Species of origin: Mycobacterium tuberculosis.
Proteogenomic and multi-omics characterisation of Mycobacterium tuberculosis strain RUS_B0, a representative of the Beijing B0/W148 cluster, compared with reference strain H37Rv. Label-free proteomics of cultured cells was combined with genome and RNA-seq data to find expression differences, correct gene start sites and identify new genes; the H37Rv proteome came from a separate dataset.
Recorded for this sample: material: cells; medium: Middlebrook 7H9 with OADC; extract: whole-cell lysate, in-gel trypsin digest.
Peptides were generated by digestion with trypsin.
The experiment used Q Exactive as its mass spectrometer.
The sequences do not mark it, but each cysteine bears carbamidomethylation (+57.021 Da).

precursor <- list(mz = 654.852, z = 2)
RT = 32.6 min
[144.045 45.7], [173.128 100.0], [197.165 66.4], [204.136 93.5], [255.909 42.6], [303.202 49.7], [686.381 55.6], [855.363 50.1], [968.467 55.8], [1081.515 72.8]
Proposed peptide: KVLICGYGDVGK, strong
PTMs: only the fixed ones
Chemical formula: C58H97N15O17S
Bond coverage: 5 of 11
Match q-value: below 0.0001
Organism: Mycobacterium tuberculosis
Matched peaks: y2 = 204.136 | y3 = 303.202 | y8 = 855.363 | y9 = 968.467 | y10 = 1081.515